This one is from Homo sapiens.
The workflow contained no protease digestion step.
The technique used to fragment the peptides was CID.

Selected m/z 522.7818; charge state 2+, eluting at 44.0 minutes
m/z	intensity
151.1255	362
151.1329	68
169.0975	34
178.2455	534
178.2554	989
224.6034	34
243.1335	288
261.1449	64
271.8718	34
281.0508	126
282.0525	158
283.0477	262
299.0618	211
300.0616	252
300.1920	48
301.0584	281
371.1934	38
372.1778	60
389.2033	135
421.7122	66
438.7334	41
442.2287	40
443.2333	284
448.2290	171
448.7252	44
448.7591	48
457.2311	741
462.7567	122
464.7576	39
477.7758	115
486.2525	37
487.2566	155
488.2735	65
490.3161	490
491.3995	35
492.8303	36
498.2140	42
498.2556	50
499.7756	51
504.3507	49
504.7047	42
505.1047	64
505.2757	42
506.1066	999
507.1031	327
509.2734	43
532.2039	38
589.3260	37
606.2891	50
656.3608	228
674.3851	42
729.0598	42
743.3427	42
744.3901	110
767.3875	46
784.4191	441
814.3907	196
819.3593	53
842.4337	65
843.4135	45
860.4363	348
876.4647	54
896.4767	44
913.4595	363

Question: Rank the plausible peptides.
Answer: {"ELQATLQEL": "high, 95%"}

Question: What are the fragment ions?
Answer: 784.4191 b7, 913.4595 b8, 243.1335 b2, 656.3608 b6, 389.2033 y3, 261.1449 y2, 372.1778 y3-NH3, 767.3875 b7-NH3, 442.2287 b4, 371.1934 b3

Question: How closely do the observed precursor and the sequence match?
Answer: With a calculated m/z of 522.7822, the error comes to -0.8 ppm.

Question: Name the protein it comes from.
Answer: Cytospin-A (SPECC1L, Q69YQ0), residues 413 to 421 (shared; other genes: 1).

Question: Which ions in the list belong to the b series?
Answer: b2, b3, b4, b6, b7 and b8.

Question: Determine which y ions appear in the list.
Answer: y2 and y3.